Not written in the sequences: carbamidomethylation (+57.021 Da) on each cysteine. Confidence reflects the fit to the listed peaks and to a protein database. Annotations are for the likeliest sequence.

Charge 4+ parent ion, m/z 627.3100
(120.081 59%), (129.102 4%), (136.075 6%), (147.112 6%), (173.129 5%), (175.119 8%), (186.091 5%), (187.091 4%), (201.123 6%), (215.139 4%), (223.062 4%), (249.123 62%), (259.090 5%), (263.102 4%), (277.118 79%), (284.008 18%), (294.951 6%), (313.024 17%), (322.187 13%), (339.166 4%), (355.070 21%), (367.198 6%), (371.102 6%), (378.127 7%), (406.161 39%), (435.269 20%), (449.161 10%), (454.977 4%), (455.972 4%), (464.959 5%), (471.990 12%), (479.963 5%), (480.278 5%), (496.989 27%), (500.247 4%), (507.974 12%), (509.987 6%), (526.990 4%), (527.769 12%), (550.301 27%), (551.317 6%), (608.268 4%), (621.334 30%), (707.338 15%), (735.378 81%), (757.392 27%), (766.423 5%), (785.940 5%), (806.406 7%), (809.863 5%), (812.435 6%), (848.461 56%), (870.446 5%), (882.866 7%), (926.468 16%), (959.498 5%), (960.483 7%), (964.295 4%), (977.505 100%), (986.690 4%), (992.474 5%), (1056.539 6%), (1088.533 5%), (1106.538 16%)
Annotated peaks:
y_1 +R: 175.119
y_2 +F: 322.187
y_3 +L: 435.269
y_4 +D: 550.301
y_5 +A: 621.334
y_6 +N: 735.378
y_7 +L: 848.461
y_8 +E: 977.505
y_9 +E: 1106.538
y_8-H2O: 959.498
y_8-NH3: 960.483
y_9-H2O: 1088.533
a_2: 277.118
int SI-CO: 173.129
int SI: 201.123
int IT: 215.139
int EE: 259.090
int FEE: 406.161
imm(F): 120.081
imm(Y): 136.075
Sequence: (ac)-DFYTSITRARFEELNADLFR [fairly high, 90%]
Modified residues: acetylation on the N-terminus
Precursor mass error: -7.2 ppm
Residues the ladder does not order: D1-F11

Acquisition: The material is from Homo sapiens. Fragmentation by HCD.